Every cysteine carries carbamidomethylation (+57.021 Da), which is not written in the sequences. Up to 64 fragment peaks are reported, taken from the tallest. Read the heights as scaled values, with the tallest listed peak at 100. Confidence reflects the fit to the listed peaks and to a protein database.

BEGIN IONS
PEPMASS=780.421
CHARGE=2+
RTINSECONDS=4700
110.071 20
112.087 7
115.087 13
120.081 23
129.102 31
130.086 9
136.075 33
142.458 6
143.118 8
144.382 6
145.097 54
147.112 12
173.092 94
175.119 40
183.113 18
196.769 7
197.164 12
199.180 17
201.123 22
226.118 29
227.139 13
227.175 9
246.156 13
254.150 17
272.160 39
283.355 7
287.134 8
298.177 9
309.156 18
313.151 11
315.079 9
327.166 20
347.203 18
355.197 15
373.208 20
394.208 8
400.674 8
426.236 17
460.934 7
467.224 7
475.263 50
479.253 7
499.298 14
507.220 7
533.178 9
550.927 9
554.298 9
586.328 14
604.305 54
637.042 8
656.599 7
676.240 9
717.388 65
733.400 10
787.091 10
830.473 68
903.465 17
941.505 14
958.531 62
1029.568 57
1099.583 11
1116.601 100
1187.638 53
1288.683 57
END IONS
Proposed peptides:
1. TAVTASAQLLEQTAR	firm, 99%
Modified residues: none
Formula: C65H114N20O24
Calculated monoisotopic mass: 1558.8315 Da
Bonds covered: 13 of 14
Protein's organism: Dicentrarchus labrax
Precursor neutral mass: 1558.827 Da
Order not fixed by the main ion series: T1-A2
Fragment assignments: y10 = 1116.601, b2 = 173.092, y7 = 830.473, y6 = 717.388, y8 = 958.531, y12 = 1288.683, y9 = 1029.568, a2 = 145.097, y5 = 604.305, y11 = 1187.638, y4 = 475.263, y1 = 175.119, b3 = 272.160, internal VT = 201.123, b4 = 373.208, y3 = 347.203, internal VT-H2O = 183.113, b3-H2O = 254.150, internal LL-CO = 199.180, b5-H2O = 426.236, b4-H2O = 355.197, y8-NH3 = 941.505, y2 = 246.156, y10-NH3 = 1099.583, internal LL = 227.175, internal SAQ = 287.134, imm R-NH3 = 112.087

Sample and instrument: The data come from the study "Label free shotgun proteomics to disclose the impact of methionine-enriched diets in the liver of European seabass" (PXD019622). organism=Dicentrarchus labrax. The sample: material: liver; time: 85 days of feeding. Enzyme: trypsin. Acquired on Q Exactive.